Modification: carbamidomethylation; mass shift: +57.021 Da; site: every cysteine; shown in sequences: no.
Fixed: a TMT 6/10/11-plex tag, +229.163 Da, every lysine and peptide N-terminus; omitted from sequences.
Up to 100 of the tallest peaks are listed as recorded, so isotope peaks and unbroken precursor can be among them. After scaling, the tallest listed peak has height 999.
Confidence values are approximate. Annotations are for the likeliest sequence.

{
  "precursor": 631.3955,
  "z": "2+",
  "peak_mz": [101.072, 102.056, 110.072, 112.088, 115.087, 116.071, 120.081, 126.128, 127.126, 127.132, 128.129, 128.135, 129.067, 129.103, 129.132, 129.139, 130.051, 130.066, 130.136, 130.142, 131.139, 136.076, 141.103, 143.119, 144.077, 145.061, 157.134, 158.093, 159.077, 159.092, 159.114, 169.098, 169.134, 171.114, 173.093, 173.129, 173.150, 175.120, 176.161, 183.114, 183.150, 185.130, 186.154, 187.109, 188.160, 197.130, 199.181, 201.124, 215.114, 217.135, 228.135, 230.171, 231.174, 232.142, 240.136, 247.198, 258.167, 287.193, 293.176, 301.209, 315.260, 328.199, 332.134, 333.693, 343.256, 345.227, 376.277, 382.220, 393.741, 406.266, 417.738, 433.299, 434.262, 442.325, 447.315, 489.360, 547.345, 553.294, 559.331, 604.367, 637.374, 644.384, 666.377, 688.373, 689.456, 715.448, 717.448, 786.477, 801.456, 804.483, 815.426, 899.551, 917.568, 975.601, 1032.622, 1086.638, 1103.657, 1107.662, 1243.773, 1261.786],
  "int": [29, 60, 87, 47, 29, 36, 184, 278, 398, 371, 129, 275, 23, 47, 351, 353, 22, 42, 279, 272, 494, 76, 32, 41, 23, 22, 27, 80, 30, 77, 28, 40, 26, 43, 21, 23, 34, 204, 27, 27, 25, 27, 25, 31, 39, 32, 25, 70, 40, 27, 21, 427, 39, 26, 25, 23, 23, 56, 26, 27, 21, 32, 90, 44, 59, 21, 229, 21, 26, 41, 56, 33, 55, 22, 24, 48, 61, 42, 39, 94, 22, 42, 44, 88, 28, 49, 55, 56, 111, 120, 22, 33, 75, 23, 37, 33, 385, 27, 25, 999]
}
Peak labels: 112.088 (immonium R-NH3), 120.081 (immonium F), 126.128 (tag reporter), 127.126 (tag reporter), 127.132 (tag reporter), 128.129 (tag reporter), 128.135 (tag reporter), 129.132 (tag reporter), 129.139 (tag reporter), 130.136 (tag reporter), 130.142 (tag reporter), 131.139 (tag reporter), 158.093 (y1-NH3), 175.120 (y1), 215.114 (y2-NH3), 230.171 (whole tag), 231.174 (whole tag isotope), 232.142 (y2), 287.193 (b1), 328.199 (y3-NH3), 345.227 (y3), 406.266 (a2), 434.262 (b2), 547.345 (b3), 604.367 (b4), 689.456 (a5), 715.448 (y7), 717.448 (b5), 786.477 (b6-H2O), 804.483 (b6), 899.551 (b7-H2O), 917.568 (b7), 975.601 (y9), 1261.786 (p)
Assignment: GFIGISLIGR (secure)
PTMs: only the fixed ones | Species: Cupriavidus necator | Order taken from the database: none

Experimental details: Sampled organism(s): Cupriavidus necator H16. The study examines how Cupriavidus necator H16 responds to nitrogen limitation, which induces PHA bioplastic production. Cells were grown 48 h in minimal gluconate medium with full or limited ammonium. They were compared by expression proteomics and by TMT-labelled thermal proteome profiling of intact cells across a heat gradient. The enzyme used for digestion was trypsin. Mass spectrometer used: Q Exactive. Note that fragments of known charge are reported as if singly charged.